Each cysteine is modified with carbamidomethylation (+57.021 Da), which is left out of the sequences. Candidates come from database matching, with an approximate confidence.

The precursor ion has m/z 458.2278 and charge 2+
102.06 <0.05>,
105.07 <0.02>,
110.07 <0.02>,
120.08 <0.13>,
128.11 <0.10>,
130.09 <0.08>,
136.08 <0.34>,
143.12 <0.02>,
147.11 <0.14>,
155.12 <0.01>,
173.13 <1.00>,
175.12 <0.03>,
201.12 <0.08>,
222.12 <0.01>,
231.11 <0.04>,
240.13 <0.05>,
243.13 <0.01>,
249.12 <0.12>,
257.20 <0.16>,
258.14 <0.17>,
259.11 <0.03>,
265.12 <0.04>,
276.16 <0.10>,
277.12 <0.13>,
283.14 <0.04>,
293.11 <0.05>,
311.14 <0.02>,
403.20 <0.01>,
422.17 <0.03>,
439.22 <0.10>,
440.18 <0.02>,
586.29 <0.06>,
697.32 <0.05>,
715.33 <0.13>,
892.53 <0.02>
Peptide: SIEFYEK
Estimated confidence: confident, 99%
PTMs: none
Molecular formula: C43H62N8O14
Precursor mass error: +2.7 ppm
Bond coverage: 5 of 6
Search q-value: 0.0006
Residues the ladder does not order: S1-I2
Annotation:
173.13: a(2)+
136.08: immonium Y
258.14: y(2)-H2O+
147.11: y(1)+
120.08: immonium F
715.33: y(5)+
277.12: int EF
249.12: int EF-CO
439.22: y(3)+
276.16: y(2)+
130.09: y(1)-NH3+
201.12: b(2)+
586.29: y(4)+
697.32: y(5)-H2O+
102.06: immonium E
293.11: int YE
283.14: int FY-CO
265.12: int YE-CO
259.11: int EF-H2O
422.17: int EFY-H2O
440.18: int EFY
311.14: int FY
243.13: int IE

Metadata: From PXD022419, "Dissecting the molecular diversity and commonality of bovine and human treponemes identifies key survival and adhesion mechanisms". Sample details: organism: Treponema pedis; material: cell pellet. Peptides were produced with trypsin as the protease. Instrument used: Q Exactive.